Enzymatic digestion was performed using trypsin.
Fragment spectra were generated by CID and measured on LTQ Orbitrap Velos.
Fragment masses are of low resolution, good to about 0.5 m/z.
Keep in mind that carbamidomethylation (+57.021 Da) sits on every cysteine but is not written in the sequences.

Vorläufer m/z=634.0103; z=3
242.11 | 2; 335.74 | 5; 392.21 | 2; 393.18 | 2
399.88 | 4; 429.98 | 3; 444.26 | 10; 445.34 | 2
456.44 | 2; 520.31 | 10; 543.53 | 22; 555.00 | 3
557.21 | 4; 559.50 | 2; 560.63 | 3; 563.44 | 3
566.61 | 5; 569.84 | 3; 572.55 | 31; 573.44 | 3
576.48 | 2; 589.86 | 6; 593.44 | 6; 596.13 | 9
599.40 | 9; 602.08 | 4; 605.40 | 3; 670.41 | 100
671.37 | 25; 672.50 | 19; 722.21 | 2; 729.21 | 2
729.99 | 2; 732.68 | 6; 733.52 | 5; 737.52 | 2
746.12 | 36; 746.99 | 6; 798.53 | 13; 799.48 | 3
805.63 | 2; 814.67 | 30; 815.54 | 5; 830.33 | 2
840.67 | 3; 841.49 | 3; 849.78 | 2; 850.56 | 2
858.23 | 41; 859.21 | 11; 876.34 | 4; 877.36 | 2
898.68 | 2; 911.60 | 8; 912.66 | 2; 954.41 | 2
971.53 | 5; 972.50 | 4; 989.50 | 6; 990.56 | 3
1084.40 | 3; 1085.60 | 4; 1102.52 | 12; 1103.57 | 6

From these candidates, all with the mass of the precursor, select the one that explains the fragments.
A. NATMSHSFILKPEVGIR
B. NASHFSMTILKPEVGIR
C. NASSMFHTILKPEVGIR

B. In terms of matched b and y ions, the counts are 13 for A, 18 for B and 15 for C.

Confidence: 99%
Peak assignments:
y6^2+ 335.74
b4-H2O 392.21
b4-NH3 393.18
y4 444.26
y4 13C 445.34
y8^2+ 456.44
y14^3+ or b10-NH3^2+ 543.53
b5 557.21
y10^2+ 563.44
y15^3+ 572.55
y16^3+ 596.13
y6 670.41
y6 13C 671.37
y13^2+ 746.12
y7 798.53
y7 13C 799.48
y14^2+ 814.67
y15^2+ 858.23
b8 876.34
b8 13C 877.36
y8 911.60
y8 13C 912.66
b9 989.50
b9 13C 990.56
b10 1102.52
b10 13C 1103.57